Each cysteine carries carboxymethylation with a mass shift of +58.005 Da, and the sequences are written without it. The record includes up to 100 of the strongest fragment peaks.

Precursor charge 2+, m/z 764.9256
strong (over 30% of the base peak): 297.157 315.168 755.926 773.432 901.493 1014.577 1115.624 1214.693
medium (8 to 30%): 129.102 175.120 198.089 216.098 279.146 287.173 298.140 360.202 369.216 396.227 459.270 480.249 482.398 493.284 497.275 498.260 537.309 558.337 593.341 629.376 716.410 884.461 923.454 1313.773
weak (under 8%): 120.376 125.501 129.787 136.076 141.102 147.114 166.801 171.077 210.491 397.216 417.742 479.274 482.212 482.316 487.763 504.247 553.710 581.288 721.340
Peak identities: 175.120 y1 +R | 360.202 y3 +AN | 459.270 y4 +V | 558.337 y5 +V | 629.376 y6 +A | 716.410 y7 +S | 773.432 y8 +G | 901.493 y9 +Q | 1014.577 y10 +L | 1115.624 y11 +T | 1214.693 y12 +V | 1313.773 y13 +V | 216.098 b2 +QS | 315.168 b3 +V | 884.461 y9-NH3 | 198.089 b2-H2O | 297.157 b3-H2O | 298.140 b3-NH3 | 396.227 b4-H2O | 397.216 b4-NH3 | 497.275 b5-H2O | 498.260 b5-NH3 | 287.173 a3 | 755.926 prec-H2O^2+
Best match: QSVVTLQGSAVVANR
Match confidence: 99%
Elemental formula: C64H113N21O22
Precursor mass error: -0.2 ppm
Explained intensity: 76%
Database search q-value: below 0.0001
Precursor neutral mass: 1527.837 Da
Order not shown by the fragments: Q1-S2, A13-N14

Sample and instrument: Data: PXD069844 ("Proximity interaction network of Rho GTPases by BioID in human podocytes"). Sample source (organism): Homo sapiens. Conditions of this sample: material: immortalized podocytes, streptavidin pulldown; treatment: BioID bait Cdc42; genotype: wild type. The proteins were cleaved with trypsin. The instrument in this experiment was Orbitrap Fusion.